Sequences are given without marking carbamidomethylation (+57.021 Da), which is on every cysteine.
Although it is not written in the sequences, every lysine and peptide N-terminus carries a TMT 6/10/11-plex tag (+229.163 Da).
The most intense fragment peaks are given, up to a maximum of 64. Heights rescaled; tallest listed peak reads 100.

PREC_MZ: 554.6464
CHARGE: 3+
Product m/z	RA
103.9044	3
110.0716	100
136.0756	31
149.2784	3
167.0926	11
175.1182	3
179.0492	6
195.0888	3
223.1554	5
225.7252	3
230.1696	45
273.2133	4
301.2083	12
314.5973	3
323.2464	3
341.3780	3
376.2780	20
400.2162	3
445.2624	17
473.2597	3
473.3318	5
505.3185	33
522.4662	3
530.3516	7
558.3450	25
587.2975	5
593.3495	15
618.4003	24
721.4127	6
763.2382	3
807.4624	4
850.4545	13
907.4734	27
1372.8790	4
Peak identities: 110.0716 imm(H) | 136.0756 imm(Y) | 167.0926 int(GH-CO) | 195.0888 int(GH) | 230.1696 cleaved tag | 376.2780 y1 | 445.2624 b2 | 505.3185 y2 | 530.3516 a3 | 558.3450 b3 | 618.4003 y3 | 721.4127 b4 | 850.4545 b5 | 907.4734 b6
Suggested sequence: TNLYEGHIEK
Confidence: 99%
Mods: only the fixed ones | Mass error: -1.0 ppm | Matched intensity: 80% | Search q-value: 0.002 | Measured neutral mass: 1660.917 Da | Order taken from the database: T1-N2

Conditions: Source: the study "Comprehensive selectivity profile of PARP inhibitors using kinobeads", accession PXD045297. Sample species: Homo sapiens. Lysate mix (HEK293, K-562, placenta, HepG2) incubated with kinobeads and inhibitor dose series (30 uM start, 5-fold dilution); TMT labelled, no offline fractionation, Orbitrap LC-MS/MS. Experimental condition: material: lysate mix of HEK293, K-562, HepG2 cells and placenta; method: kinobeads pull-down, TMT labelled. The proteins were cleaved with trypsin.